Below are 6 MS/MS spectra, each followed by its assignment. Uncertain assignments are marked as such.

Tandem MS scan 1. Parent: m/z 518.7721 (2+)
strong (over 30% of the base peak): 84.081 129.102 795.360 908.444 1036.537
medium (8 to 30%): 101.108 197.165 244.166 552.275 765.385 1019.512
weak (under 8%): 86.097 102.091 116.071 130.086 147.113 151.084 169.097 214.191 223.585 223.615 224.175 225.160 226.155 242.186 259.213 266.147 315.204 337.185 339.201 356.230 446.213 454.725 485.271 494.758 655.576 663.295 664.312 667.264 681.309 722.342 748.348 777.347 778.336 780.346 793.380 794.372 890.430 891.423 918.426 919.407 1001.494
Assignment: unidentified
Neutral mass: 1035.530 Da

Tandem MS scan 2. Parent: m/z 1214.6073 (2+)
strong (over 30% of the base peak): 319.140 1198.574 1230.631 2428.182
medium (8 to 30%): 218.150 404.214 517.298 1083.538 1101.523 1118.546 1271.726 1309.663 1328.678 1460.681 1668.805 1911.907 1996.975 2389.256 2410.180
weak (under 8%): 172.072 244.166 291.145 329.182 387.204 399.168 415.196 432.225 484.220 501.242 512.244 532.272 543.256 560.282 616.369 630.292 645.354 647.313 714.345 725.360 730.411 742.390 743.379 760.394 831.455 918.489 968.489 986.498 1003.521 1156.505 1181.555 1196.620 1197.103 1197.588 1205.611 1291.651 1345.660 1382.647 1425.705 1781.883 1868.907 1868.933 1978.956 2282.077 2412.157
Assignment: NGFIQSLKDDPSQS[Dehydrated]ANVLGEAQK
Match probability: 35%
Runners-up: NGFIQSLKDDPS[Dehydrated]QSANVLGEAQK (confidence 35%)
The site of the modification is ambiguous.
Neutral mass: 2427.200 Da
Labelled peaks for the first candidate: {"b2": 172.072, "a3": 291.145, "b3": 319.140, "y3-NH3": 329.182, "b4-NH3": 415.196, "b4": 432.225, "y5": 532.272, "b5-NH3": 543.256, "b5": 560.282, "b6-NH3": 630.292, "y6": 645.354, "b6": 647.313, "b7-H2O": 742.390, "b7-NH3": 743.379, "b7": 760.394, "b19-H2O²⁺": 968.489, "b9-NH3": 986.498, "b9": 1003.521, "b10-NH3": 1101.523, "b10": 1118.546, "b11-H2O": 1197.588, "b11-NH3": 1198.574, "parent-H2O²⁺": 1205.611, "y14": 1425.705, "y16": 1668.805, "y17": 1781.883, "y18": 1868.933, "y19-H2O": 1978.956, "y19": 1996.975, "b22": 2282.077}

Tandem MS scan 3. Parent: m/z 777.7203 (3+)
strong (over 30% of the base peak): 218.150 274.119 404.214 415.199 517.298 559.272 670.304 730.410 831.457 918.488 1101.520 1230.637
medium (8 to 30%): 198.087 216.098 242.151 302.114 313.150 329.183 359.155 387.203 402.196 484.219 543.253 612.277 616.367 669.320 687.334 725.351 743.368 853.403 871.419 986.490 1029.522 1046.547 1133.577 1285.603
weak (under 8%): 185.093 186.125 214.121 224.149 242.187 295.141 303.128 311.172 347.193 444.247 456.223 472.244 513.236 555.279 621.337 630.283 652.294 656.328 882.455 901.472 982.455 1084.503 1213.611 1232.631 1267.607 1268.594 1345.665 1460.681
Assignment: N[Ammonia-loss]GFIQSLKDDPSQSTNVLGEAK
Match probability: 70%
Neutral mass: 2330.139 Da
Labelled peaks: {"internal PS": 185.093, "internal NV-CO": 186.125, "internal QS-H2O": 198.087, "internal NV": 214.121, "internal QS": 216.098, "y2": 218.150, "internal IQ": 242.151, "internal LK": 242.187, "a3": 274.119, "internal PSQ-H2O": 295.141, "b3": 302.114, "internal SQS": 303.128, "internal PSQ": 313.150, "y3-H2O": 329.183, "y3": 347.193, "internal KDD": 359.155, "a4": 387.203, "internal STNV": 402.196, "y4": 404.214, "b4": 415.199, "internal SLKD": 444.247, "y5": 517.298, "b5": 543.253, "b6-H2O": 612.277, "y6": 616.367, "b6": 630.283, "y7": 730.410, "b7": 743.368, "y8": 831.457, "y9": 918.488, "b9": 986.490, "y10-NH3": 1029.522, "y10": 1046.547, "b10-NH3": 1084.503, "b10": 1101.520, "y11": 1133.577, "y12-NH3": 1213.611, "y12": 1230.637, "b12-H2O": 1267.607, "b12": 1285.603, "y13": 1345.665, "y14": 1460.681}

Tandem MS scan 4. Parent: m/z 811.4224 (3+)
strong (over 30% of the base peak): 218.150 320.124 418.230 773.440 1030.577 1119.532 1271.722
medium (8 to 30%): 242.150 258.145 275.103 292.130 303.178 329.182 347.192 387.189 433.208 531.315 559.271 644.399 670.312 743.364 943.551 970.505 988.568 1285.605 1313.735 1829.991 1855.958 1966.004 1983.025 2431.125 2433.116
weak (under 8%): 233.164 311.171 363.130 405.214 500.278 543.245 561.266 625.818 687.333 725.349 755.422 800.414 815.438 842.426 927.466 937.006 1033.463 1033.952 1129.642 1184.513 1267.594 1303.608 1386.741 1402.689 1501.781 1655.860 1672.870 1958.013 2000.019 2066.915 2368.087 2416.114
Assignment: NGFIQSLK[Carbamyl]DDPSVSKEILAEAK
Match probability: 55%
Runners-up: [Carbamyl]-NGFIQSLKDDPSVSKEILAEAK (confidence 30%)
The site of the modification is ambiguous.
Neutral mass: 2431.245 Da
Labelled peaks for the first candidate: {"y2": 218.150, "y3-H2O": 329.182, "y3": 347.192, "y4": 418.230, "y5": 531.315, "y6": 644.399, "y7": 773.440, "y17²⁺": 937.006, "y9": 988.568, "y12": 1271.722, "y13": 1386.741, "y14": 1501.781, "y15-NH3": 1655.860, "y15": 1672.870, "y17-NH3": 1855.958, "y18-H2O": 1983.025}

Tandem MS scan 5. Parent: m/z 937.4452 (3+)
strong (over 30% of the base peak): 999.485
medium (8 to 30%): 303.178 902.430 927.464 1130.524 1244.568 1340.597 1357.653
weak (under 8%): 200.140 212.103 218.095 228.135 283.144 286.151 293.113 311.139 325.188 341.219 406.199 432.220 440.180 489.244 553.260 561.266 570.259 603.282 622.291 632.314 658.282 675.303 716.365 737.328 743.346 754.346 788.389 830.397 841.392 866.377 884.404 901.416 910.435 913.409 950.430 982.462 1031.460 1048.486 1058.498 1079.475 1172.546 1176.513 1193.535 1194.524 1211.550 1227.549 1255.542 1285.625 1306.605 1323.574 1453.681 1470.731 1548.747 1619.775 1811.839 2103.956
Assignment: FNKD[Dehydrated]QQSAFYEILNMPNLNEEQR
Match probability: 75%
Runners-up: FNKDQQS[Dehydrated]AFYEILNMPNLNEEQR (confidence 10%)
The site of the modification is ambiguous.
Neutral mass: 2809.314 Da
Labelled peaks for the first candidate: {"internal LN-CO": 200.140, "internal PN": 212.103, "internal LN": 228.135, "internal FY-CO": 283.144, "y2-NH3": 286.151, "internal YE": 293.113, "y2": 303.178, "internal FY": 311.139, "internal PNL": 325.188, "internal ILN": 341.219, "internal YEI": 406.199, "y3": 432.220, "internal FYE": 440.180, "y4": 561.266, "y5-NH3": 658.282, "y5": 675.303, "b6": 743.346, "y6": 788.389, "b8": 901.416, "y7": 902.430, "y8-NH3": 982.462, "y8": 999.485, "b9-NH3": 1031.460, "b9": 1048.486, "y9": 1130.524, "b10-H2O": 1193.535, "b10-NH3": 1194.524, "b10": 1211.550, "y10-NH3": 1227.549, "y10": 1244.568, "b11-NH3": 1323.574, "b11": 1340.597, "y11": 1357.653, "b12": 1453.681, "y12": 1470.731, "b13-H2O": 1548.747, "b15": 1811.839}

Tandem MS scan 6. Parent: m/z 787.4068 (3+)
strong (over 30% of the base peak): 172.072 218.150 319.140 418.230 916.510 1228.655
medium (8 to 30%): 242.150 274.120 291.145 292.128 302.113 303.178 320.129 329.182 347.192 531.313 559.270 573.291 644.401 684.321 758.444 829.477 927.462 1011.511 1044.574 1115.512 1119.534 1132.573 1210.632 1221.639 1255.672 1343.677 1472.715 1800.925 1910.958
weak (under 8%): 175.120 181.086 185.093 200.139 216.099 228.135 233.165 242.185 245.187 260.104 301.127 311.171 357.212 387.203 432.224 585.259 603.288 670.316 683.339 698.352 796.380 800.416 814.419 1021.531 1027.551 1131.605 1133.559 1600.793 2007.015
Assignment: unidentified
Neutral mass: 2359.199 Da

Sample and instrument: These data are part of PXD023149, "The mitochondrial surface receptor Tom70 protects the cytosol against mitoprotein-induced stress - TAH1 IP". Species of origin: Saccharomyces cerevisiae. Yeast glass-bead lysis in NP-40 buffer, GFP-Trap immunoprecipitation, on-bead trypsin digest, C18 StageTip cleanup; 30 cm C18 column, 90 min gradient, Q Exactive HF, data-dependent top15 HCD. Digestion protease: trypsin. Instrument: Q Exactive HF. The peak lists were processed by MaxQuant, which moves fragments of known charge to their 1+ m/z.